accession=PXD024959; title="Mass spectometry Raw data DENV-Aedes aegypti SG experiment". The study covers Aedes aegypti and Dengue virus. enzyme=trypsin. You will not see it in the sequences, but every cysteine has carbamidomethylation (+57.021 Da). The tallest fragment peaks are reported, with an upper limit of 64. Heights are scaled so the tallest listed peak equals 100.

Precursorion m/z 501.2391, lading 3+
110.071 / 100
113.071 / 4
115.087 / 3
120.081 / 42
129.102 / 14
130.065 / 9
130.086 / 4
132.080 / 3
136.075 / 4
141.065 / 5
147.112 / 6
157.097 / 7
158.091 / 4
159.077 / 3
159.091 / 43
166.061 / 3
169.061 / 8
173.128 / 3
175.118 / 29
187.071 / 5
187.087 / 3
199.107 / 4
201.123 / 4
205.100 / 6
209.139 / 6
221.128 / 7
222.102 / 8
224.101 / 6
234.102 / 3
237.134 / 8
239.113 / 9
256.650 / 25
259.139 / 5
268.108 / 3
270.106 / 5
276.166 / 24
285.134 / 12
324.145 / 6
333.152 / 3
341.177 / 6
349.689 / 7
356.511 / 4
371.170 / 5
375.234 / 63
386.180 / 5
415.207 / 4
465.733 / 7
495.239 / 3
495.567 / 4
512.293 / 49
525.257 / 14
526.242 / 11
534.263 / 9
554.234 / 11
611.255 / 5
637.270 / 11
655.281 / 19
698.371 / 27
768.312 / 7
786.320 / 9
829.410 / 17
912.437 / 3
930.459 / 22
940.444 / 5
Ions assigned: {"imm H": 110.071, "y3": 375.234, "y4": 512.293, "imm W": 159.091, "imm F": 120.081, "y1": 175.118, "y5": 698.371, "y4^2": 256.650, "y2": 276.166, "y7": 930.459, "b6-H2O": 655.281, "y6": 829.410, "y8-H2O^2": 525.257, "internal-FH": 285.134, "b5-H2O": 554.234, "b7-H2O": 786.320, "y8^2": 534.263, "internal-HT": 239.113, "b2-H2O": 169.061, "internal-HV": 237.134, "y5^2": 349.689, "y7^2": 465.733, "internal-WH": 324.145, "internal-HV-CO": 209.139, "y5-NH3^2": 341.177, "y2-NH3": 259.139, "b2": 187.071, "internal-TFH": 386.180, "b3-H2O": 270.106, "y1-NH3": 158.091, "p-NH3^3": 495.567, "internal-VT": 201.123, "y6^2": 415.207, "a2": 159.077, "internal-VT-CO": 173.128, "p-H2O^3": 495.239}
Hits:
1) EGTFHTMWHVTR - 99%
Formula: C67H96N20O18S
Error: +1.5 ppm
Matched intensity: 80%
Bond coverage: 9 of 11
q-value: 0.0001
Neutral mass: 1500.695 Da
Stretches of unproven order: E1-G2, T3-F4